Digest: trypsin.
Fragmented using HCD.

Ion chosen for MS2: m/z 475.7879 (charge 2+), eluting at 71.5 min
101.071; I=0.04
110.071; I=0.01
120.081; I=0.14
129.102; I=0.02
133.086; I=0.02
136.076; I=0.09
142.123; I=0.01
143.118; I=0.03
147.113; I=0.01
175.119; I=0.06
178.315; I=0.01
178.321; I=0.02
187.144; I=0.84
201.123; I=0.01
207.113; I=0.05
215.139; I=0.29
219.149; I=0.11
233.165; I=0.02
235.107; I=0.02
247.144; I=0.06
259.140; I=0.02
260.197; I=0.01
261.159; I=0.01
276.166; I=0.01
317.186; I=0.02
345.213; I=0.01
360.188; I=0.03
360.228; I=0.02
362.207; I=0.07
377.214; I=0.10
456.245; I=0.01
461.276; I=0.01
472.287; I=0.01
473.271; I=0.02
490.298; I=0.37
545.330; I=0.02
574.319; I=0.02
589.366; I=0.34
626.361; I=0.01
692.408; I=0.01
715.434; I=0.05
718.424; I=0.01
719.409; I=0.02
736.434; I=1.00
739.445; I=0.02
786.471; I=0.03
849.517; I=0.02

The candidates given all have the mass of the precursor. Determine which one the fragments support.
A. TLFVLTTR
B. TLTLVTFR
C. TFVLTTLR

Answer: A, TLFVLTTR. Matched b and y ions by option: 10 for A, 4 for B and 4 for C.

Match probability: 99%
Assignments: 175.119: y1 | 276.166: y2 | 377.214: y3 | 490.298: y4 | 589.366: y5 | 736.434: y6 | 849.517: y7 | 215.139: b2 | 362.207: b3 | 461.276: b4 | 259.140: y2-17 | 360.188: y3-17 | 472.287: y4-18 | 473.271: y4-17 | 718.424: y6-18 | 719.409: y6-17 | 187.144: a2 | 219.149: internal-FV-28 | 233.165: internal-LF-28 | 247.144: internal-FV | 261.159: internal-LF | 360.228: internal-LFV | 120.081: Imm-F